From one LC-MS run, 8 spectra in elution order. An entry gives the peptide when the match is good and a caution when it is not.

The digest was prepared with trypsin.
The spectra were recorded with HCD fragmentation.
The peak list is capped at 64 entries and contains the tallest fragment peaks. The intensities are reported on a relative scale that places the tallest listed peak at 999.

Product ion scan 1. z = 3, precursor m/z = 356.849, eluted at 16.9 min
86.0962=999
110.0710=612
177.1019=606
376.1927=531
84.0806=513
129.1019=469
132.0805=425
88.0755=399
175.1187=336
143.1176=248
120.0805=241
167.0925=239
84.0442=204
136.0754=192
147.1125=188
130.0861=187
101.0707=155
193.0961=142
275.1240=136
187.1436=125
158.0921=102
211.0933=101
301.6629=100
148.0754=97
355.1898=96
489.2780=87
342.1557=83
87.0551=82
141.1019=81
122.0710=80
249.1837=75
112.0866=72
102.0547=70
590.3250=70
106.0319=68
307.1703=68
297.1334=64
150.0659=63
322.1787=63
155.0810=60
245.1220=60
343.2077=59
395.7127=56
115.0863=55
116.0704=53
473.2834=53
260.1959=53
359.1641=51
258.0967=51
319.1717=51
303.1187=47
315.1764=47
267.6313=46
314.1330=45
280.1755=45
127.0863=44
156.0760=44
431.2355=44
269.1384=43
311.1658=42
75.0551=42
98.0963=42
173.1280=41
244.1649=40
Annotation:
175.1187	y(1) +R
319.1717	y(3) +GS
376.1927	y(4) +G
489.2780	y(5) +I
590.3250	y(6) +T
342.1557	b(2) +FH(+57.02)
158.0921	y(1)-NH3
245.1220	y(2)-NH3
359.1641	y(4)-NH3
355.1898	y(7)-H2O++
86.0962	immonium L/I
110.0710	immonium H
112.0866	immonium R-NH3
120.0805	immonium F
Top hit: FH(+57.02)HTIGGSR [45%]; (+57.02)-FHHTIGGSR [25%]

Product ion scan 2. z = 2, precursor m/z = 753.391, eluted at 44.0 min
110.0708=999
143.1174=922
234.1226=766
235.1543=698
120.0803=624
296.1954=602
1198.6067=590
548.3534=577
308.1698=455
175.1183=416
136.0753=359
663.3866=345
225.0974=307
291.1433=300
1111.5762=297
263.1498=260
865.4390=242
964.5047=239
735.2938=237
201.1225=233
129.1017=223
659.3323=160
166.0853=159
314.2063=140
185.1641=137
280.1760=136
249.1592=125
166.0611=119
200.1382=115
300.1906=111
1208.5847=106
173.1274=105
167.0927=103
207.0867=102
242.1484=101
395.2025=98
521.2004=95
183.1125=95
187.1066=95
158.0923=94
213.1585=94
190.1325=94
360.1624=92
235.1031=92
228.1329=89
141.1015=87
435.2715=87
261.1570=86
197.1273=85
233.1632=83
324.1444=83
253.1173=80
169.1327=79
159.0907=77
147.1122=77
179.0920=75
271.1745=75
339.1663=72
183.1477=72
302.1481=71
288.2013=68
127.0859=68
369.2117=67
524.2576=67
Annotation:
175.1183	y(1) +R
288.2013	y(2) +L
435.2715	y(3) +F
548.3534	y(4) +I
663.3866	y(5) +D
865.4390	y(7) +SD
964.5047	y(8) +V
1111.5762	y(9) +F
1198.6067	y(10) +S
308.1698	b(2) +LH(+57.02)
395.2025	b(3) +S
158.0923	y(1)-NH3
271.1745	y(2)-NH3
524.2576	b(4)-H2O
280.1760	a(2)
110.0708	immonium H
120.0803	immonium F
Top hit: LH(+57.02)SFVSDDIFLR [40%]; (+57.02)-LHSFVSDDIFLR [30%]

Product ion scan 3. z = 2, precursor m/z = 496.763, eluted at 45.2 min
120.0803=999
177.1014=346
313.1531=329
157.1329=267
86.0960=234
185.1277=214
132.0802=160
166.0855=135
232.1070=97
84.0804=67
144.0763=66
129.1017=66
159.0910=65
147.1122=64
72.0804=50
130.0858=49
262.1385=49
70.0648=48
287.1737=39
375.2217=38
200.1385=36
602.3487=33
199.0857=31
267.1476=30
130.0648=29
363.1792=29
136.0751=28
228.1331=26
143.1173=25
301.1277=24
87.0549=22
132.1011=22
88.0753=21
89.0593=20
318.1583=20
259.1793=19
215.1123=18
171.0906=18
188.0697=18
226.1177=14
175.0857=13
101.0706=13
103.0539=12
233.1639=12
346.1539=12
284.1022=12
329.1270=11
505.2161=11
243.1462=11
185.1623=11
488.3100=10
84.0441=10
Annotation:
147.1122	y(1) +K
262.1385	y(2) +D
375.2217	y(3) +L
488.3100	y(4) +I
602.3487	y(5) +N
505.2161	b(3) +(+57.02)-FWN
129.1017	y(1)-H2O
130.0858	y(1)-NH3
177.1014	a(1)
363.1792	a(2)
200.1385	internal NI-CO
228.1331	internal NI
301.1277	internal WN
84.0804	immonium K-NH3
86.0960	immonium L/I
87.0549	immonium N
120.0803	immonium F
159.0910	immonium W
Top hit: (+57.02)-FWNILDK [75%]

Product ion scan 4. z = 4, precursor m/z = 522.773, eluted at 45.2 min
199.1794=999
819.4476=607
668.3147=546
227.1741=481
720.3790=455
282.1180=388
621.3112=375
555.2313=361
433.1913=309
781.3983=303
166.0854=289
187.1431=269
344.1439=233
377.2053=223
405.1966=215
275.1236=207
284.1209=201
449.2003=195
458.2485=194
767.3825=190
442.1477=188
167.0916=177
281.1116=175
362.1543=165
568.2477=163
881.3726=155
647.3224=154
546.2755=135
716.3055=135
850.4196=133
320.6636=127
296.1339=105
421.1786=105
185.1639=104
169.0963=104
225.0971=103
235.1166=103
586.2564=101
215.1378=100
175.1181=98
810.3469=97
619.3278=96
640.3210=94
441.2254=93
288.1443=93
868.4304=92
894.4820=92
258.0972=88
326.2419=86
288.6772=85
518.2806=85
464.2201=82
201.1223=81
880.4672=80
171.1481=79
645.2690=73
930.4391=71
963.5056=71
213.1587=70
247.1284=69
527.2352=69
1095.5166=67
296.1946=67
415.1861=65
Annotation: no assignments
Top hit: unidentified

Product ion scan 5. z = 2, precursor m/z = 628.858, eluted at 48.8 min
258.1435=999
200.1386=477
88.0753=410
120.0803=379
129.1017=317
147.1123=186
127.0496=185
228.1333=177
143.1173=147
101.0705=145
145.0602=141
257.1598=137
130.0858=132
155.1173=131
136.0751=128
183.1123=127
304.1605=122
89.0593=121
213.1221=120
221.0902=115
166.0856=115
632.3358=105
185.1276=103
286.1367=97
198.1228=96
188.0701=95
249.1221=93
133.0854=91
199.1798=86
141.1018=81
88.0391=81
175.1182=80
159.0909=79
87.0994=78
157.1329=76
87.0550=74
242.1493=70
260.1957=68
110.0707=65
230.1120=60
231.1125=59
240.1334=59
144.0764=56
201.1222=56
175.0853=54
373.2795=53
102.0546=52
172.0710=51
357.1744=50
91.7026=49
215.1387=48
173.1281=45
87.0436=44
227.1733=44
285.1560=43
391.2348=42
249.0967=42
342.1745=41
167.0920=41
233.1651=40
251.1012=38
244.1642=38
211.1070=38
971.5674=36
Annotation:
147.1123	y(1) +K
260.1957	y(2) +I
373.2795	y(3) +L
971.5674	y(8)
286.1367	b(2) +(+57.02)-DL
129.1017	y(1)-H2O
130.0858	y(1)-NH3
145.0602	a(1)
258.1435	a(2)
357.1744	internal DLQ
88.0391	immonium D
101.0705	immonium Q
102.0546	immonium E
Top hit: (+57.02)-DLEDLQILIK [35%]

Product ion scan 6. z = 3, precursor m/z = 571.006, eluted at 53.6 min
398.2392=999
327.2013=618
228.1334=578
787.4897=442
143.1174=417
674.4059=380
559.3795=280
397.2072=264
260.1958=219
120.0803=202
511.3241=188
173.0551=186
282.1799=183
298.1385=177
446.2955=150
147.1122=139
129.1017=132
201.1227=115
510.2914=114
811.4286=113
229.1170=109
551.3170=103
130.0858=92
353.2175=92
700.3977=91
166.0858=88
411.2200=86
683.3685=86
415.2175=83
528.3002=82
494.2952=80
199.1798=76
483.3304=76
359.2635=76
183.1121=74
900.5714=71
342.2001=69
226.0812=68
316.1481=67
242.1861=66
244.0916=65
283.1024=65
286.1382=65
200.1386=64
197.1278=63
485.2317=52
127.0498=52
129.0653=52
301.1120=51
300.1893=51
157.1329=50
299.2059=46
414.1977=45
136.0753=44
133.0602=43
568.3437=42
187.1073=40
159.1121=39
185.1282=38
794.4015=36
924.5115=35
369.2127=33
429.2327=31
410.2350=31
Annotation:
147.1122	y(1) +K
260.1958	y(2) +I
359.2635	y(3) +V
446.2955	y(4) +S
559.3795	y(5) +L
674.4059	y(6) +D
787.4897	y(7) +L
900.5714	y(8) +I
228.1334	b(2) +(+57.02)-IG
327.2013	b(3) +V
398.2392	b(4) +A
511.3241	b(5) +I
568.3437	b(6) +G
683.3685	b(7) +D
811.4286	b(8) +Q
924.5115	b(9) +I
129.1017	y(1)-H2O
130.0858	y(1)-NH3
242.1861	y(2)-H2O
794.4015	b(8)-NH3
143.1174	a(1)
200.1386	a(2)
299.2059	a(3)
483.3304	a(5)
157.1329	internal AI-CO
159.1121	internal SV-CO
173.0551	internal GD
183.1121	internal LS-H2O
185.1282	internal AI
187.1073	internal SV
201.1227	internal LS
229.1170	internal LD
244.0916	internal DQ
282.1799	internal LSV-H2O
286.1382	internal IGD
298.1385	internal DLS-H2O
300.1893	internal LSV
301.1120	internal GDQ
316.1481	internal DLS
342.2001	internal ILD
414.1977	internal IGDQ
415.2175	internal DLSV
429.2327	internal LDLS
Top hit: (+57.02)-IGVAIGDQILDLSVIK [75%]

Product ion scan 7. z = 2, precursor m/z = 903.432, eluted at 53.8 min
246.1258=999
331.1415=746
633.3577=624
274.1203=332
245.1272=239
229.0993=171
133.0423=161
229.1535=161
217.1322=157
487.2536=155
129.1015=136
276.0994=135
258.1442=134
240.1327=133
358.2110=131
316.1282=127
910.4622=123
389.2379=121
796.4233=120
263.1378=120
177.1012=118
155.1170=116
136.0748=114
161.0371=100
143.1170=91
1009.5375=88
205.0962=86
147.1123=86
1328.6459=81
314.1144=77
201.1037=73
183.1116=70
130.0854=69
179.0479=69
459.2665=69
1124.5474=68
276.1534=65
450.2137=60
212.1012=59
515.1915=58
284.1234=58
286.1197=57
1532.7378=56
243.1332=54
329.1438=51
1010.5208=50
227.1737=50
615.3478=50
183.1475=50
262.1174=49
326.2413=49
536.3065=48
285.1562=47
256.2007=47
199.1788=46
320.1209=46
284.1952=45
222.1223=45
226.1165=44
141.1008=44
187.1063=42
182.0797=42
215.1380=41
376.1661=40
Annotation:
147.1123	y(1) +K
276.1534	y(2) +E
389.2379	y(3) +L
536.3065	y(4) +F
633.3577	y(5) +P
796.4233	y(6) +Y
910.4622	y(7) +N
1009.5375	y(8) +V
1124.5474	y(9) +D
1328.6459	y(11) +GF
1532.7378	y(13) +GF
274.1203	b(2) +C(+57.02)L
331.1415	b(3) +G
129.1015	y(1)-H2O
130.0854	y(1)-NH3
258.1442	y(2)-H2O
615.3478	y(5)-H2O
133.0423	a(1)
246.1258	a(2)
177.1012	internal GF-CO
205.0962	internal GF
215.1380	internal LE-CO
217.1322	internal PF-CO
243.1332	internal LE
245.1272	internal PF
262.1174	internal GFG
320.1209	internal GFD
329.1438	internal DVN
358.2110	internal PFL
487.2536	internal PFLE
136.0748	immonium Y
Top hit: C(+57.02)LGFGFDVNYPFLEK [99%]
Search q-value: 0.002

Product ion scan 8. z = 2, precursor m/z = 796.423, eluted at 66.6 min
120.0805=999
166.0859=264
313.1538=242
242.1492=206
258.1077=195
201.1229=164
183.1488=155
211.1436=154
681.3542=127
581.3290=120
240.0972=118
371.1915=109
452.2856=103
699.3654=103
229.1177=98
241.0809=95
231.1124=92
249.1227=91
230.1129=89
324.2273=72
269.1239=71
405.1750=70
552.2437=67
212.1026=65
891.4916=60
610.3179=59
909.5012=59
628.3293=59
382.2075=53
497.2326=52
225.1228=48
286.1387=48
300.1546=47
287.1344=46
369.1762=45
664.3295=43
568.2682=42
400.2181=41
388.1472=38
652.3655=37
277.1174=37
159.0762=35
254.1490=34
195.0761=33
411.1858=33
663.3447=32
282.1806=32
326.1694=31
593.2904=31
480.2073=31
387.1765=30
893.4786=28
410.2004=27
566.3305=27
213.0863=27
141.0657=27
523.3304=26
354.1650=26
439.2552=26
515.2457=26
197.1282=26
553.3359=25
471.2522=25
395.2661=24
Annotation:
166.0859	y(1) +F
313.1538	y(2) +F
893.4786	y(7)
229.1177	b(2) +DL
286.1387	b(3) +G
515.2457	b(5) +TQ
628.3293	b(6) +L
699.3654	b(7) +A
909.5012	b(9) +PI
552.2437	y(4)-H2O
369.1762	b(4)-H2O
497.2326	b(5)-H2O
610.3179	b(6)-H2O
681.3542	b(7)-H2O
891.4916	b(9)-H2O
201.1229	a(2)
141.0657	internal GT-H2O
159.0762	internal GT
183.1488	internal PI-CO
211.1436	internal PI
212.1026	internal TQ-H2O
230.1129	internal TQ
240.0972	internal QE-H2O
242.1492	internal QL
249.1227	internal EF-CO
258.1077	internal QE
269.1239	internal GTQ-H2O
277.1174	internal EF
282.1806	internal LAP
287.1344	internal GTQ
324.2273	internal PII
371.1915	internal IQE
395.2661	internal LAPI
400.2181	internal LGTQ
405.1750	internal QEF
452.2856	internal PIIQ
581.3290	internal PIIQE
120.0805	immonium F
Top hit: DLGTQLAPIIQEFF [99%]
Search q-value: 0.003